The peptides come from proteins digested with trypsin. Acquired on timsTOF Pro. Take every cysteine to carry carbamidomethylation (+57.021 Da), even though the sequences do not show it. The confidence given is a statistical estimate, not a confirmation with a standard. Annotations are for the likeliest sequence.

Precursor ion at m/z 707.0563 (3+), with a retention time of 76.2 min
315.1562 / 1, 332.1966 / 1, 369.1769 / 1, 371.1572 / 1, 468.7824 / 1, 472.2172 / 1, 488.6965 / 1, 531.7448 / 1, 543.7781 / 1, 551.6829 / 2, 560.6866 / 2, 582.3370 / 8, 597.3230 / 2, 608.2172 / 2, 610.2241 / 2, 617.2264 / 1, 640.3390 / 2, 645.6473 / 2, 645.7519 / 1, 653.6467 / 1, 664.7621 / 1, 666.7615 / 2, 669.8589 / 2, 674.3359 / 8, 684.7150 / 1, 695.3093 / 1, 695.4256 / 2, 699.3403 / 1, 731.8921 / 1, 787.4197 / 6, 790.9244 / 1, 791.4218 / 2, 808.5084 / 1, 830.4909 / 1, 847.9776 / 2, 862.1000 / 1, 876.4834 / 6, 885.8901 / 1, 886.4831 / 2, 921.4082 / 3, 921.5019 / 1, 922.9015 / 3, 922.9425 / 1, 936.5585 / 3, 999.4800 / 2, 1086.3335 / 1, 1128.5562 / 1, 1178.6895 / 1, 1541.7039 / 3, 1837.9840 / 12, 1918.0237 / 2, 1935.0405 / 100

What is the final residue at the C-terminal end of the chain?
The residue is lysine (K).

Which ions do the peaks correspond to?
332.1966  y3 +ANK
582.3370  y5 +HL
695.4256  y6 +L
808.5084  y7 +L
936.5585  y8 +Q
468.7824  y8^2
1178.6895  y10 +EI
669.8589  y11^2 +C
790.9244  y13^2 +EI
1837.9840  y16 +SGI
1935.0405  y17 +P
1918.0237  y17-NH3
921.5019  b17-NH3^2
597.3230  int PSGIEI
791.4218  y13^2 M+1

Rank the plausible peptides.
- AIPSGIEICEIQLLHLANK - 0.99